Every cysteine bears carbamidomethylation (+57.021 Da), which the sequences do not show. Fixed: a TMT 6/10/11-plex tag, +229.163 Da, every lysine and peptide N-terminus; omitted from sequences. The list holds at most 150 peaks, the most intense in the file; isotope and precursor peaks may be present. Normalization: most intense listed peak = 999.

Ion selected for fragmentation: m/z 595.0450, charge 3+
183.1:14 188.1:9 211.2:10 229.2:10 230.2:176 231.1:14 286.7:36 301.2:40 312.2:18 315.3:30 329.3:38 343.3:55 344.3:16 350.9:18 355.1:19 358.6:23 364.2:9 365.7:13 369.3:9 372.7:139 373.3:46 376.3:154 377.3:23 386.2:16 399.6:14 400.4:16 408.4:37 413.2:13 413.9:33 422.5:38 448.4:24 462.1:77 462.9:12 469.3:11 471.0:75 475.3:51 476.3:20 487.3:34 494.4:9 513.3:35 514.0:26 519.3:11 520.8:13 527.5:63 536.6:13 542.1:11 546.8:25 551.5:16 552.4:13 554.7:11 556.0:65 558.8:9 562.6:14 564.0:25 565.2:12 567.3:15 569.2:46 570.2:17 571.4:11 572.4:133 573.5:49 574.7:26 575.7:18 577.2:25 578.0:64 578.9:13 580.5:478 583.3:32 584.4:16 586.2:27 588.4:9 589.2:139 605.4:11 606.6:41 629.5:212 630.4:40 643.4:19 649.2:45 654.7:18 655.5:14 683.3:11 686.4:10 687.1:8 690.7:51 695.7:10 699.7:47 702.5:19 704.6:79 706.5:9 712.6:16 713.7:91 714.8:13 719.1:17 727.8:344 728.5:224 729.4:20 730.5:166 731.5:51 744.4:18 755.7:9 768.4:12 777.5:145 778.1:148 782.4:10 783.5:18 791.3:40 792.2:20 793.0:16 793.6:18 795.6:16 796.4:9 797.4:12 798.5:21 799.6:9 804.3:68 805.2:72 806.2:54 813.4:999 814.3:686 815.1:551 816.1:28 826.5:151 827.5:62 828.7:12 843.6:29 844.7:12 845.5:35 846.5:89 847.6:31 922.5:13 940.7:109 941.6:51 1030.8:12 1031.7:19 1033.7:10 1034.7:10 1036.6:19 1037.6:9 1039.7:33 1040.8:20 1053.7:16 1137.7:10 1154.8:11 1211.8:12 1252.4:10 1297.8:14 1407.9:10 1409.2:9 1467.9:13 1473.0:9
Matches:
1. VGTTRVPLTGPVK (prob. 99%)
Formula: C75[13C]8H145N19[15N]2O21; Calculated monoisotopic mass: 1782.1133 Da; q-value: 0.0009; Source protein: Sarcoplasmic/endoplasmic reticulum calcium ATPase 1 (Atp2a1, Q8R429)
Annotation: y(1) +K 376.3, y(2) +V 475.3, y(3) +P 572.4, y(3)++ 286.7, y(4) +G 629.5, y(4)++ 315.3, y(5) +T 730.5, y(8) +VPL 1039.7, y(10)++ +TR 649.2, y(11)++ +T 699.7, y(12)++ +G 727.8, b(1) +V 329.3, b(3) +GT 487.3, b(5)++ +TR 372.7, b(8)++ +VPL 527.5, b(9)++ +T 578.0, b(10)++ +G 606.6, b(12)++ +PV 704.6, a(1) 301.2, b(6)-NH3 or y(6)-NH3 826.5, y(7) or b(7) 940.7, prec-H2O+++ 589.2, y(1) iso1 377.3, y(2) iso1 476.3, y(3) iso1 573.5, y(4) iso1 630.4, y(5) iso1 731.5, y(8) iso1 1040.8

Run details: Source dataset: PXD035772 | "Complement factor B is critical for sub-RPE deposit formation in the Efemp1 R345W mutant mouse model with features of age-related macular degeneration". Sample: Mus musculus. Digestion enzyme: trypsin. How were the spectra acquired? On Orbitrap Fusion Lumos, using CID. Fragments were measured at unit resolution, so match them within 0.5 m/z.